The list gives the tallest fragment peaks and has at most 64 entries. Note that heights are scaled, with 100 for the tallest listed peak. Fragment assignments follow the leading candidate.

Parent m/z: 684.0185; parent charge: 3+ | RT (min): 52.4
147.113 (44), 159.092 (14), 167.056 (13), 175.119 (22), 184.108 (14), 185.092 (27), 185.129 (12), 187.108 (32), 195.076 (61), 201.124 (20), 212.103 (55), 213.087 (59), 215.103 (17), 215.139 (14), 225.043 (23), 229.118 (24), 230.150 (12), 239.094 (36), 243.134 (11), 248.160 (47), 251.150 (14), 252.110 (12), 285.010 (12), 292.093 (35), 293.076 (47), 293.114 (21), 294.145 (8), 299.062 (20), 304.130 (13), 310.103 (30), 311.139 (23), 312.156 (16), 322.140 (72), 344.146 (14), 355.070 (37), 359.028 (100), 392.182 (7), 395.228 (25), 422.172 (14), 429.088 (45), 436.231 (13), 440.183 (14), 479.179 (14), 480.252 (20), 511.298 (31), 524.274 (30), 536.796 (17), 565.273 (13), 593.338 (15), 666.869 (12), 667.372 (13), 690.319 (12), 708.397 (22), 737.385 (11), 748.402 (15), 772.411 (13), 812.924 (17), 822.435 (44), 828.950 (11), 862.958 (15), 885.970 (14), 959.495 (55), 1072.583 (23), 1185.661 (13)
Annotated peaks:
147.113 y1
184.108 a2
195.076 b2-NH3
212.103 b2
230.150 y2-H2O
248.160 y2
310.103 b3-NH3
312.156 int. PDV
344.146 int. DVE
392.182 int. VEY
395.228 y3
422.172 int. EYF-H2O
436.231 int. LHNA
440.183 int. EYF
480.252 y8^2
524.274 y4
536.796 y9^2
593.338 y10^2
666.869 y11^2
667.372 y11^2+i
708.397 y6
748.402 y12^2
812.924 y13^2
822.435 y7
959.495 y8
1072.583 y9
1185.661 y10
Assignment: NPDVEYFLLHNAIEFTK
Conf.: firm
Alternative assignments: none in contention
Modifications: none
Formula: C96H140N22O28
Calculated mass: 2049.0207 Da
Bond coverage: 13 of 16
Protein: GNAT family acetyltransferase (RIL182_03542, C7GCW3)
Species: Roseburia intestinalis

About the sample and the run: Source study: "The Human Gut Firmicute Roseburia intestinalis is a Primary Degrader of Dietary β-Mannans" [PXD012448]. The sample was sourced from Roseburia intestinalis L1-82. The sample: strain: L1-82; genome: PRJNA30005; medium: YCFA with 0.5% acetylated galactoglucomannan; time: mid-exponential phase. Protease used: trypsin. Instrument = Q Exactive; fragmentation = HCD.